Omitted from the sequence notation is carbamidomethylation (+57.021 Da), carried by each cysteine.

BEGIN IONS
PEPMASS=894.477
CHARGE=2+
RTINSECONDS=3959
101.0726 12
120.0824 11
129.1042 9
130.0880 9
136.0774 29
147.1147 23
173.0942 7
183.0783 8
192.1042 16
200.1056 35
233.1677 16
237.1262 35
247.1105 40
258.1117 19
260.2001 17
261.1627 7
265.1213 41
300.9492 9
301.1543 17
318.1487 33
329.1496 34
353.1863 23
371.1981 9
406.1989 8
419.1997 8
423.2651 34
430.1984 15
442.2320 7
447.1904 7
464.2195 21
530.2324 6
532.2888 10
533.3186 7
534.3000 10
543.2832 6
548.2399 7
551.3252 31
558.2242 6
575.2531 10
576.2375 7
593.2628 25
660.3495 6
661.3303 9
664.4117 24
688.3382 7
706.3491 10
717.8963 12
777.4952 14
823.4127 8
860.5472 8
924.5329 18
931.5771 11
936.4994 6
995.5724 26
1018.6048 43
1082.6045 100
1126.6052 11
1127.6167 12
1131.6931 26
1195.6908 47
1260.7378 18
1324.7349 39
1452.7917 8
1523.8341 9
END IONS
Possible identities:
1. YTAQEISAM[+15.9949]ILQYLK (99%)
Modifications: oxidation on M9; Chemical formula: C81H130N18O25S; Cleavages seen: 13 of 14; Protein: Chaperone protein DnaK (dnaK, A0AAW9JWT8); Position in protein: 85-99; Species: Carnobacterium maltaromaticum
Peak annotations: Q immonium at 101.07, y1-H2O at 129.10, y1-NH3 at 130.09, Y immonium at 136.08, y1 at 147.11, int TA at 173.09, int AQ at 200.11, a2 at 237.13, b2-H2O at 247.11, int QE at 258.11, y2 at 260.20, b2 at 265.12, int TAQ at 301.15, b3-H2O at 318.15, int AQE at 329.15, int QEI-H2O at 353.19, int QEI at 371.20, int ISAM[+15.9949] at 419.20, y3 at 423.27, int TAQE at 430.20, int AQEI at 442.23, b4-NH3 at 447.19, b4 at 464.22, y4-H2O at 533.32, y4-NH3 at 534.30, y4 at 551.33, b5-H2O at 575.25, b5-NH3 at 576.24, b5 at 593.26, y5 at 664.41, b6-H2O at 688.34, b6 at 706.35, y12-H2O^2 at 717.90, y6 at 777.50, y7 at 924.53, y8-CH4SO at 931.58, y8 at 995.57, y9-CH4SO at 1018.60, y9 at 1082.60, y10-CH4SO at 1131.69, y10 at 1195.69, y11-CH4SO at 1260.74, y11 at 1324.73, y12 at 1452.79, y13 at 1523.83

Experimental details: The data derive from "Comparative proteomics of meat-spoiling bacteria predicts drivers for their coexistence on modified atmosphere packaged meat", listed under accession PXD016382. Conditions of this sample: material: bacterial cells; medium: meat simulation medium; time: exponential growth phase. The protease used was trypsin. The instrument was Q Exactive HF-X, and the fragmentation method was HCD.